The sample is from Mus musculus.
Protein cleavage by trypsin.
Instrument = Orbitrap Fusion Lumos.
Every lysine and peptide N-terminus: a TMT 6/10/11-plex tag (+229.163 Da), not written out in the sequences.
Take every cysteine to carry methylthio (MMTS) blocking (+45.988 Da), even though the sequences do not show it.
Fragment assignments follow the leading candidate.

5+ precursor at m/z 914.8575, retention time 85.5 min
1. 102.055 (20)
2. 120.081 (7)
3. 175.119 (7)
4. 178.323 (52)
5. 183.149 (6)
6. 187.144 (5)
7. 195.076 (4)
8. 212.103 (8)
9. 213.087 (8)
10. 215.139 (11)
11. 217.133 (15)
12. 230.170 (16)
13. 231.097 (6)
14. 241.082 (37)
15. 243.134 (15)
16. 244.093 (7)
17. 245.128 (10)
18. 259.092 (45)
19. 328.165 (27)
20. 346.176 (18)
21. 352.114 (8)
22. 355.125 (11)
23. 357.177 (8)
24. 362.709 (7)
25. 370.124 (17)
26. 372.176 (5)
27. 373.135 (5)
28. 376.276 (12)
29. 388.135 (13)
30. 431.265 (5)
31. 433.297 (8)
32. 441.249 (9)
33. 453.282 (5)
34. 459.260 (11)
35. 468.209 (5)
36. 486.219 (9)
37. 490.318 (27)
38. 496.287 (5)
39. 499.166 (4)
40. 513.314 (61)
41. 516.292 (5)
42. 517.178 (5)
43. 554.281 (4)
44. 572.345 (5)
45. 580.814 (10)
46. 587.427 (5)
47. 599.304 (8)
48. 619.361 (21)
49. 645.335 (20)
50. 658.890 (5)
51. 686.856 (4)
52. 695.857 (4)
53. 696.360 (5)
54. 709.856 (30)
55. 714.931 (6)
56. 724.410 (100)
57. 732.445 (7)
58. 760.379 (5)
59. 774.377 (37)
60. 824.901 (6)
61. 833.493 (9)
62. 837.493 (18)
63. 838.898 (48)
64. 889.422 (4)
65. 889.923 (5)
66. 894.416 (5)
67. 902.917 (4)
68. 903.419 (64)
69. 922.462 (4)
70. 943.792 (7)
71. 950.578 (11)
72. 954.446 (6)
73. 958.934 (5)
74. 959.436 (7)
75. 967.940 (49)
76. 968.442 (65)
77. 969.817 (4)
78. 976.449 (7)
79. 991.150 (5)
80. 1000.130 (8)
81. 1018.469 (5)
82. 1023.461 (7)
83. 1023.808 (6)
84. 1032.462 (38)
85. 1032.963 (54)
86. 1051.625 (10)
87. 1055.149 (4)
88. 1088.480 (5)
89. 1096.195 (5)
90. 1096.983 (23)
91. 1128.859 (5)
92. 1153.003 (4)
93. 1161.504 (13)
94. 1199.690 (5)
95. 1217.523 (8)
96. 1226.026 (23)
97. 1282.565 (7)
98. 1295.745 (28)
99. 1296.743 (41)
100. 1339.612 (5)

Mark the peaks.
102.055 E immonium; 120.081 F immonium; 175.119 y1; 187.144 internal TI-CO; 212.103 internal PN; 215.139 internal TI; 217.133 internal PF-CO; 230.170 tag ion; 231.097 internal EE-CO; 241.082 internal EE-H2O; 243.134 internal EI; 244.093 internal EN; 245.128 internal PF; 259.092 internal EE; 328.165 internal PFT-H2O; 346.176 internal PFT; 355.125 internal EEN-H2O; 357.177 internal ENL; 362.709 y7^2; 370.124 internal EEE-H2O; 372.176 internal EEI; 373.135 internal EEN; 388.135 internal EEE; 459.260 internal LPFT; 486.219 internal LEEN; 496.287 y5-NH3; 513.314 y5; 516.292 b5^2; 517.178 internal EEEE; 572.345 internal PFTII; 580.814 b6^2; 587.427 b1; 645.335 b7^2; 709.856 b8^2; 724.410 y7; 774.377 b9^2; 837.493 y8; 838.898 b10^2; 894.416 b11-H2O^2; 903.419 b11^2; 950.578 y9; 958.934 b12-H2O^2; 959.436 b12-NH3^2; 967.940 b12^2; 968.442 b12^2+i; 1023.461 b13-H2O^2; 1032.462 b13^2; 1032.963 b13^2+i; 1051.625 y10; 1096.983 b14^2; 1161.504 b15^2; 1217.523 b16-NH3^2; 1226.026 b16^2; 1282.565 b17^2; 1295.745 y12; 1296.743 y12+i

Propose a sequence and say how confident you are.
KQ(deam)GEEEEEEEEEEEEEILEENLLPFTIIPNPLAGR, probability 0.95